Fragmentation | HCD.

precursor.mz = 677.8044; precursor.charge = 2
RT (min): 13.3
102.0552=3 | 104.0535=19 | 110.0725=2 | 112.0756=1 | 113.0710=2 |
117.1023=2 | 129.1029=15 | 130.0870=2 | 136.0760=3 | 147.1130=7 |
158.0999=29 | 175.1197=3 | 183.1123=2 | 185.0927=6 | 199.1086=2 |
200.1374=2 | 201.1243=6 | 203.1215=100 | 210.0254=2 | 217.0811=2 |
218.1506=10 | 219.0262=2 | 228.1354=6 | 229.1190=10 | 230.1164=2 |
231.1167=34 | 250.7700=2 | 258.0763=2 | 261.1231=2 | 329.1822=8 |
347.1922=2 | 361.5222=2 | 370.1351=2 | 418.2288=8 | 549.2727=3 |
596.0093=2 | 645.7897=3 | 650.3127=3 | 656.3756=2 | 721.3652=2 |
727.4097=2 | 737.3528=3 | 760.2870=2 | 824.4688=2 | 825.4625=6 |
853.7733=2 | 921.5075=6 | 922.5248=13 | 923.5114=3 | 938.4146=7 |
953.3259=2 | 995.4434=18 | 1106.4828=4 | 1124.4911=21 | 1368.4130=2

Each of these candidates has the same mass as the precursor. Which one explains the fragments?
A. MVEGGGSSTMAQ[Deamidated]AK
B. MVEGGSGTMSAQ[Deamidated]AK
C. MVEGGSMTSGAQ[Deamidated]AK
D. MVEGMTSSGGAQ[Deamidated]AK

Final answer: A, MVEGGGSSTMAQ[Deamidated]AK. The b and y ion matches total 11 for A, 9 for B, 8 for C and 8 for D.

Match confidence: 99%
Peak identities: 147.1130 = y1 | 218.1506 = y2 | 347.1922 = y3 | 418.2288 = y4 | 549.2727 = y5 | 650.3127 = y6 | 737.3528 = y7 | 938.4146 = y10 | 995.4434 = y11 | 1124.4911 = y12 | 231.1167 = b2 | 129.1029 = y1-H2O | 130.0870 = y1-NH3 | 201.1243 = y2-NH3 | 329.1822 = y3-H2O | 1106.4828 = y12-H2O | 203.1215 = a2 | 229.1190 = int(VE) | 102.0552 = imm(E) | 104.0535 = imm(M)